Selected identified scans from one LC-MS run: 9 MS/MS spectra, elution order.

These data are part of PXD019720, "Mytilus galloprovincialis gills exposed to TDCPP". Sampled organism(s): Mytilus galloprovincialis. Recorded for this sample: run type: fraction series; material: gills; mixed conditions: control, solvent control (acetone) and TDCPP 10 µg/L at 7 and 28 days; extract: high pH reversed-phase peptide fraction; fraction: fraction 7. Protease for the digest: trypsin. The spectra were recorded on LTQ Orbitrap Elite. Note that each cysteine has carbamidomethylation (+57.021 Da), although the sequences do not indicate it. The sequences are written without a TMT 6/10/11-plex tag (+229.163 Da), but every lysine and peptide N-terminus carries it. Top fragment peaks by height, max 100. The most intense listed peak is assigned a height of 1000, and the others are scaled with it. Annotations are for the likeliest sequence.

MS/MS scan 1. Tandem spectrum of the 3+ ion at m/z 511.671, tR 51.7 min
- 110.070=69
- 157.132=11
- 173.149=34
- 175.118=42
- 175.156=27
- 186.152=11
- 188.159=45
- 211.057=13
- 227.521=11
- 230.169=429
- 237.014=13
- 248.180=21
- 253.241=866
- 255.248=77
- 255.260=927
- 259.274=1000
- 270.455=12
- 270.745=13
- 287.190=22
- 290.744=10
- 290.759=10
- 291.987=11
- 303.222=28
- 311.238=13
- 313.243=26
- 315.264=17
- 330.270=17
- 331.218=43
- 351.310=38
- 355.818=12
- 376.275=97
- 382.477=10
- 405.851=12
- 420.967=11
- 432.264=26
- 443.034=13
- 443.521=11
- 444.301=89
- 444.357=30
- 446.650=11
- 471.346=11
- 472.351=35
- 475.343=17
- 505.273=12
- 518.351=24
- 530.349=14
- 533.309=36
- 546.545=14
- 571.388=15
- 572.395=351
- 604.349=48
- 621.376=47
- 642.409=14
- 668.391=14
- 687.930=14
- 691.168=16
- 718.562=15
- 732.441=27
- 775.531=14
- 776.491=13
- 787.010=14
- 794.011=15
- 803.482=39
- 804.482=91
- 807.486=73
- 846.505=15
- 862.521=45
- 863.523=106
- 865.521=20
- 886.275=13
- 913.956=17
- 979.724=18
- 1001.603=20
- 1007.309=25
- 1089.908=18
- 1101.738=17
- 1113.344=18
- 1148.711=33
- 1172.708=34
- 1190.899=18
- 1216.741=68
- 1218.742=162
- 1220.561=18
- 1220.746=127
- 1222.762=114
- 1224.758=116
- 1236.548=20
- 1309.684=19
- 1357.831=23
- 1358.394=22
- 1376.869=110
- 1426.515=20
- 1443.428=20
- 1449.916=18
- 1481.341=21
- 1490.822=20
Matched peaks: 230.17: whole tag; 303.22: a1; 331.22: b1; 376.28: y1; 432.26: b2; 475.34: y2; 533.31: b3; 572.40: y3; 604.35: b4; 1101.74: y6
Leading candidate: TTTAKPVK [high]

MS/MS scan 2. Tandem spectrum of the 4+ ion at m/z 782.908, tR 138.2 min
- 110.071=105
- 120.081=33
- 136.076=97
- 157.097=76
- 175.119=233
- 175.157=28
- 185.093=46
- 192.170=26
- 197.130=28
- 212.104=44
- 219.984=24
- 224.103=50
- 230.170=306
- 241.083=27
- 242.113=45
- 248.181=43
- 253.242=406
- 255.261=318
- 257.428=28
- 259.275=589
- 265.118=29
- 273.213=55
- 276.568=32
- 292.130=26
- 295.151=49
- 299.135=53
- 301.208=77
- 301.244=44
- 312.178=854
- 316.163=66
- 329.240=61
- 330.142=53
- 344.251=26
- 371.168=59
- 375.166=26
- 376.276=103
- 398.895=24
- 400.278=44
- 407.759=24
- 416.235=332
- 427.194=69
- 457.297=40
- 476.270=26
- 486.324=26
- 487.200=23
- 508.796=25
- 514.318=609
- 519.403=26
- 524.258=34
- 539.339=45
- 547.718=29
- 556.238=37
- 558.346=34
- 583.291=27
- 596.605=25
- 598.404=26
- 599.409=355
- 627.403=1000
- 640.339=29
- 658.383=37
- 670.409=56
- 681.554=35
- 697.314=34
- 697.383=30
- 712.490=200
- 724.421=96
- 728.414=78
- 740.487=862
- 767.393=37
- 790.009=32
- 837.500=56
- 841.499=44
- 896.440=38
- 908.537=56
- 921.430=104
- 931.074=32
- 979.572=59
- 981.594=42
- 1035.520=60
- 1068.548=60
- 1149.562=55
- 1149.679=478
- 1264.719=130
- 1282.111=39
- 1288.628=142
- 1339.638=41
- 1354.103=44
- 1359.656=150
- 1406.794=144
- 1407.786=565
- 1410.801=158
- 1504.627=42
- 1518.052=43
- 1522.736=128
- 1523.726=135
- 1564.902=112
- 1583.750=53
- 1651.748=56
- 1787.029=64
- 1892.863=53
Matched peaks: 110.07: immonium H; 136.08: immonium Y; 175.12: y1; 224.10: PSG-H2O internal; 230.17: whole tag; 242.11: PSG internal; 292.13: YAG internal; 295.15: y2-NH3; 299.14: PSGG internal; 301.24: a1; 312.18: y2; 329.24: b1; 330.14: SGGQ internal; 400.28: b2; 427.19: PSGGQ internal; 457.30: b3; 486.32: a4; 514.32: b4; 524.26: y4; 556.24: PSGGQE internal; 583.29: y10++; 599.41: a5; 627.40: b5; 712.49: a6; 740.49: b6; 767.39: y6; 921.43: y8-NH3; 981.59: b9
Leading candidate: VAGGLLPSGGQEYAGYTLNLGNSRPDHR [high]

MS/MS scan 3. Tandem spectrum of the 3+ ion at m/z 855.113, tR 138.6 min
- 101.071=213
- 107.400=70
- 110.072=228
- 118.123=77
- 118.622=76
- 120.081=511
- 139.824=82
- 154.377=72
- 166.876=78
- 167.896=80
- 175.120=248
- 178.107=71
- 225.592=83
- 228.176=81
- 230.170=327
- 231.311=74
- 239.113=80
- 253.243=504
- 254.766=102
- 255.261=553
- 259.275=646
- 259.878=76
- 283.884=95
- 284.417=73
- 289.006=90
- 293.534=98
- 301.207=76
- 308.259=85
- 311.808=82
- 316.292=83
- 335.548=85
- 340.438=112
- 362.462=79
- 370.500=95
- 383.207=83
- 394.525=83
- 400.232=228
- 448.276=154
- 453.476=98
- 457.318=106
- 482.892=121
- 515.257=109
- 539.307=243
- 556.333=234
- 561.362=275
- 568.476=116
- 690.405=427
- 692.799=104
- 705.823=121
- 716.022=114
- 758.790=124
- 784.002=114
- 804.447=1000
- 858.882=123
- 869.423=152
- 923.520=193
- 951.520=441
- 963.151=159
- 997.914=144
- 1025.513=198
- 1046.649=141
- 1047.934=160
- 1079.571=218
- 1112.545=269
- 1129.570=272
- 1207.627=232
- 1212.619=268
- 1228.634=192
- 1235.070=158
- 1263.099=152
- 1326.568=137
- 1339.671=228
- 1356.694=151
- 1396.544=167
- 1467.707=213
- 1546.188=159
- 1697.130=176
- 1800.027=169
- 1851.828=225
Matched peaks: 101.07: immonium Q; 120.08: immonium F; 175.12: y1; 230.17: whole tag; 301.21: b1; 383.21: y3-NH3; 400.23: y3; 448.28: b2; 539.31: y4-NH3; 556.33: y4; 561.36: b3; 690.41: b4; 804.45: b5; 869.42: y7-NH3; 923.52: a6; 951.52: b6; 1025.51: y9-NH3; 1079.57: b7; 1112.55: y10-NH3; 1129.57: y10; 1207.63: b8; 1228.63: y11; 1339.67: y12-NH3; 1356.69: y12
Leading candidate: AFLENFQQQVSGVSQDRPQR [very high]

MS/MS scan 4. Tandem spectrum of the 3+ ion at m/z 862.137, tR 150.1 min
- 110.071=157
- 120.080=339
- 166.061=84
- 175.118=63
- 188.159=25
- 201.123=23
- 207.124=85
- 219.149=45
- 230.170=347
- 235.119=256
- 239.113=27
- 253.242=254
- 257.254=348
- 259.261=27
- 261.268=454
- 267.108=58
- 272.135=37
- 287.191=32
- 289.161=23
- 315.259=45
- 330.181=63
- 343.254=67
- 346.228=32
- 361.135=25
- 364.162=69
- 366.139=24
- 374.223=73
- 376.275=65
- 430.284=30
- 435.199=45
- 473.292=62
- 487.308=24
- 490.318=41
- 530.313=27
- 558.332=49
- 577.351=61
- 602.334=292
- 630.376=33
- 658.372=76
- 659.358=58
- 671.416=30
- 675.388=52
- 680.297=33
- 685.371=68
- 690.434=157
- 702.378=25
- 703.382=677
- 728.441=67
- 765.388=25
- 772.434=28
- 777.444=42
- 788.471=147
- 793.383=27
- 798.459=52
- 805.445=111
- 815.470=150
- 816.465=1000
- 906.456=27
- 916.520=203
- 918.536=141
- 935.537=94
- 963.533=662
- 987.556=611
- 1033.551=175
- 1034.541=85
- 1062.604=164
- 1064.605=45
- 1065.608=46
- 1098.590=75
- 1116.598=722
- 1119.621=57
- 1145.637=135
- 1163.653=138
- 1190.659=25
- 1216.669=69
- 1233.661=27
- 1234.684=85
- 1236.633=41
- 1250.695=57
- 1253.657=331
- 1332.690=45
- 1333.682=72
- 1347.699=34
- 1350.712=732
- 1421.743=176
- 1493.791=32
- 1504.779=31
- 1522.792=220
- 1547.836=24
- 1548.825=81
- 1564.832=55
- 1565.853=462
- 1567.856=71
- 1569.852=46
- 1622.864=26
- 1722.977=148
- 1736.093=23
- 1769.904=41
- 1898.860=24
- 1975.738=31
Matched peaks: 110.07: immonium H; 120.08: immonium F; 175.12: y1; 201.12: VT internal; 207.12: PH-CO internal; 230.17: whole tag; 235.12: PH internal; 239.11: HE-CO internal; 267.11: HE internal; 272.14: y2-NH3; 289.16: y2; 315.26: a1; 343.25: b1; 361.14: SGDT internal; 364.16: PHE internal; 430.28: b2; 435.20: APHE internal; 487.31: b3; 558.33: y5; 602.33: b4; 671.42: y6; 675.39: a5; 685.37: b5-H2O; 702.38: y14-H2O++; 703.38: b5; 728.44: y7; 788.47: a6; 798.46: b6-H2O; 815.47: y8; 816.47: b6; 916.52: y9; 935.54: a7; 963.53: b7; 987.56: y10; 1062.60: b8; 1098.59: y11-H2O; 1116.60: y11; 1145.64: b9-H2O; 1163.65: b9; 1216.67: b10-H2O; 1234.68: b10; 1236.63: y12-NH3; 1253.66: y12; 1332.69: y13-H2O; 1333.68: y13-NH3; 1350.71: y13; 1421.74: y14; 1504.78: y15-H2O; 1522.79: y15
Leading candidate: ISGDTIFVTAPHEATSGIIGVNR [very high]
Probably co-isolated: GSVGQFLDLSNK (2+, m/z 861.99): 374.22: b2; 376.28: y1; 473.29: b3; 490.32: y2; 530.31: b4; 577.35: y3; 658.37: b5; 690.43: y4; 1033.55: b8; 1065.61: y7; 1233.66: b10; 1250.70: y9; 1347.70: b11

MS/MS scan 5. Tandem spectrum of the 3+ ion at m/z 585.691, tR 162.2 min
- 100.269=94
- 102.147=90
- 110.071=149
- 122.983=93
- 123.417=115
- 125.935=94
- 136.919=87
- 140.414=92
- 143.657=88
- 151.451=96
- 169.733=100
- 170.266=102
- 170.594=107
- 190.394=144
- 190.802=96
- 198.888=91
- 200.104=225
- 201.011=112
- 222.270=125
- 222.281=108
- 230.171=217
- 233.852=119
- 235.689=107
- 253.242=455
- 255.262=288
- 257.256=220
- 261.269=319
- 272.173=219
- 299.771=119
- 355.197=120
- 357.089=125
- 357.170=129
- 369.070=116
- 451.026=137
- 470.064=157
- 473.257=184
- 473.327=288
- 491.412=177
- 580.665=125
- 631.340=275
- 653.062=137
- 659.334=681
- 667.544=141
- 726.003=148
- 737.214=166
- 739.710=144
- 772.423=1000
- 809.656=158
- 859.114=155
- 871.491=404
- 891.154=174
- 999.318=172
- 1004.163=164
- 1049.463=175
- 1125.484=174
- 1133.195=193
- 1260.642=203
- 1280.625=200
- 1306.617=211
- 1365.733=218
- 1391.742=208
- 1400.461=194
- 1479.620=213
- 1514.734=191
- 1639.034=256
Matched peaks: 230.17: whole tag; 473.26: b3; 473.33: y2; 631.34: a4; 659.33: b4; 772.42: b5; 871.49: b6
Leading candidate: EGGWIVVQAIPK [high]

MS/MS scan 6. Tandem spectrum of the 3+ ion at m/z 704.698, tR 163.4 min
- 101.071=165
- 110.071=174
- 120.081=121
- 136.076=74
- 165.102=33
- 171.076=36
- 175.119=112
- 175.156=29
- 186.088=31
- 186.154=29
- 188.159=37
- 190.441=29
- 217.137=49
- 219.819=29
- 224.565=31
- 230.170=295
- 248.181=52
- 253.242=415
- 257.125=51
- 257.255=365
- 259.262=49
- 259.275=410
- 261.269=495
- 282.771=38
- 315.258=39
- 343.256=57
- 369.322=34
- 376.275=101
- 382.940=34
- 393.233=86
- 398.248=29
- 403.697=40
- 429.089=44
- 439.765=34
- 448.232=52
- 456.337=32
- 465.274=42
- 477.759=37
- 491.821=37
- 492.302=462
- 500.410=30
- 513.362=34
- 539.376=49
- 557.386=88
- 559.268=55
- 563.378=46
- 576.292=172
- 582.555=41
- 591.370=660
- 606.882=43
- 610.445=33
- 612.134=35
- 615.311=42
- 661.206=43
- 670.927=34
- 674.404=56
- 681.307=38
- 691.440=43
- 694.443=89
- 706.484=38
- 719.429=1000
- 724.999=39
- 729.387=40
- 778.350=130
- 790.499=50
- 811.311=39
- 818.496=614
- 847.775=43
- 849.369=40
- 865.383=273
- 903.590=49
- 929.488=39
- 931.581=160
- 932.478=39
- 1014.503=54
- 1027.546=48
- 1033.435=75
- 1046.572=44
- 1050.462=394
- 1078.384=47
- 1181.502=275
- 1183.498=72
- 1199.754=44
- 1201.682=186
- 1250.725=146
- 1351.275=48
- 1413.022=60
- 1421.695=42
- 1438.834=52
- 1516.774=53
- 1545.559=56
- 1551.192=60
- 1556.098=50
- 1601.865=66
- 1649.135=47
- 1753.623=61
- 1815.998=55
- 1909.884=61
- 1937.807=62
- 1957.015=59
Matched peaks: 101.07: immonium Q; 136.08: immonium Y; 175.12: y1; 186.09: GQ internal; 230.17: whole tag; 393.23: b1; 448.23: y3; 492.30: b2; 559.27: y4-NH3; 563.38: a3; 576.29: y4; 591.37: b3; 719.43: b4; 778.35: y6; 790.50: a5; 818.50: b5; 865.38: y7; 903.59: a6; 931.58: b6; 1033.44: y9-NH3; 1050.46: y9; 1181.50: y10
Leading candidate: YVVQVLMGQSSDQCLR [very high]

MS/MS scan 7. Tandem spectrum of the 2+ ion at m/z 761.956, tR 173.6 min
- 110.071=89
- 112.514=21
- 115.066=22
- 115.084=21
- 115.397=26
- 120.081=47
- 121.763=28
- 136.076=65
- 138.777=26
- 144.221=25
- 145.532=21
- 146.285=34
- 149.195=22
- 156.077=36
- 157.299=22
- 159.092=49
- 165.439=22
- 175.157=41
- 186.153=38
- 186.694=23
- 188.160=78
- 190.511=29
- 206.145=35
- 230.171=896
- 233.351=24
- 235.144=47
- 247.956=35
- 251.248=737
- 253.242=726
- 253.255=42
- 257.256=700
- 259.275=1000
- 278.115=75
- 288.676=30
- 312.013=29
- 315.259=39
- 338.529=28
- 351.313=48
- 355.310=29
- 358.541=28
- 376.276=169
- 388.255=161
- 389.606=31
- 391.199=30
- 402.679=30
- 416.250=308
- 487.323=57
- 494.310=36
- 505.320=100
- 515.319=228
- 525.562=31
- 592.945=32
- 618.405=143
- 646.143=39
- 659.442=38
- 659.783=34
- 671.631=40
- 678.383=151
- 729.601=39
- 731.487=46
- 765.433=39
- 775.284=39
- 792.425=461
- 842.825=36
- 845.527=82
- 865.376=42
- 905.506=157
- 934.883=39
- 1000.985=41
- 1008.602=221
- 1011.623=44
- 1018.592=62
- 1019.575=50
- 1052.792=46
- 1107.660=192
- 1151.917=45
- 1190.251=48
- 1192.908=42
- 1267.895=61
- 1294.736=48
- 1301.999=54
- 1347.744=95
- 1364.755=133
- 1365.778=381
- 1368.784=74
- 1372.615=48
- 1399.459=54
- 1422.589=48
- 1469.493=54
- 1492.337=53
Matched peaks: 136.08: immonium Y; 159.09: immonium W; 230.17: whole tag; 376.28: y1; 388.26: a1; 391.20: YNI internal; 416.25: b1; 487.32: a2; 505.32: y2; 515.32: b2; 618.41: y3; 678.38: b3; 731.49: y4; 792.43: b4; 845.53: y5; 905.51: b5; 1008.60: y6; 1018.59: b6; 1107.66: y7
Leading candidate: WVYNILEK [very high]

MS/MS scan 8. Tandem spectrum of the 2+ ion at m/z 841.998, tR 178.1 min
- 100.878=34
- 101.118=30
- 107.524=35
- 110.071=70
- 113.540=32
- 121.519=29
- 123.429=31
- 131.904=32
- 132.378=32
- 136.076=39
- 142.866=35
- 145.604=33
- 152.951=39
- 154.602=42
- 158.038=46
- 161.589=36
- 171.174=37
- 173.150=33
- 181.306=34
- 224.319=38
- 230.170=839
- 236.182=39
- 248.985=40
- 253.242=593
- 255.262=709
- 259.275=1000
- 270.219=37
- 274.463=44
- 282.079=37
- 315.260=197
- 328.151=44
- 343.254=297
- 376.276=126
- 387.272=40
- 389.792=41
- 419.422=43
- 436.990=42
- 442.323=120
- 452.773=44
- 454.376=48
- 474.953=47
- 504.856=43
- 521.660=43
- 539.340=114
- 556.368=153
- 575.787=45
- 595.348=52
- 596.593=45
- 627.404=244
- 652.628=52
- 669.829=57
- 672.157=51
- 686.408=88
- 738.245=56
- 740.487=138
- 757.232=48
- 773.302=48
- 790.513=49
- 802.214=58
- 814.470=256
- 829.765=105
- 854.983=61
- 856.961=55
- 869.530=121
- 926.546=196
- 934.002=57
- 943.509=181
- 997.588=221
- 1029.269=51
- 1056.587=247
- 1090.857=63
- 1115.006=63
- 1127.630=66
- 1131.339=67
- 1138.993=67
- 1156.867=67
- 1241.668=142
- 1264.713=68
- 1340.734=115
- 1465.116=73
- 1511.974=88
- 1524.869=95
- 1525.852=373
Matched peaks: 136.08: immonium Y; 230.17: whole tag; 315.26: a1; 343.25: b1; 376.28: y1; 442.32: b2; 539.34: y2; 556.37: b3; 627.40: b4; 686.41: y3; 740.49: b5; 814.47: y5; 869.53: b6; 926.55: b7; 943.51: y6; 997.59: b8; 1056.59: y7; 1127.63: y8; 1241.67: y9; 1340.73: y10
Leading candidate: IVNALEGAFYK [very high]

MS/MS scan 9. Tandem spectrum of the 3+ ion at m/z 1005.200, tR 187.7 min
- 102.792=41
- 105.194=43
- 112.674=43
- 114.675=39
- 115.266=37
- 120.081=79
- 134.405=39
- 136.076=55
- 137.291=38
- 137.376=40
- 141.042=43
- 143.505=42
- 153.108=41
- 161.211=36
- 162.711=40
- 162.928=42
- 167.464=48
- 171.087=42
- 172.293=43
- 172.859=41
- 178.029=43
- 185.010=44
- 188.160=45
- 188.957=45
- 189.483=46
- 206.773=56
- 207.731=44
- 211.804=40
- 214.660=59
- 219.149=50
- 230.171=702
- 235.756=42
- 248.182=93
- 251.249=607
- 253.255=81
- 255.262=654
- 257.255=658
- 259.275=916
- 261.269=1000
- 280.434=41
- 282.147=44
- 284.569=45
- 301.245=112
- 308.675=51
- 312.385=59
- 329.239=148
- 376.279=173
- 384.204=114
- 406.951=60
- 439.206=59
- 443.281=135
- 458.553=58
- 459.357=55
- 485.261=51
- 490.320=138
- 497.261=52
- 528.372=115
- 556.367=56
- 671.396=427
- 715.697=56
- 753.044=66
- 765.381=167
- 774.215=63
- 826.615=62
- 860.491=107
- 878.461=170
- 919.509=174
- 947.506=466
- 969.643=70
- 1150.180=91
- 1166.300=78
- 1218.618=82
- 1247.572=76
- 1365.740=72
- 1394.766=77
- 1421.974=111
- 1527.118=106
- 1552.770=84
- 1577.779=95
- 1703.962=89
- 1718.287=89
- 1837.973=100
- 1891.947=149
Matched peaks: 120.08: immonium F; 136.08: immonium Y; 230.17: whole tag; 301.25: a1; 329.24: b1; 376.28: y1; 443.28: b2; 490.32: y2; 528.37: a3; 556.37: b3; 671.40: b4; 765.38: y4; 878.46: y5; 919.51: a6; 947.51: b6
Leading candidate: VNIDFEPFRPINTSLYLCDNK [high]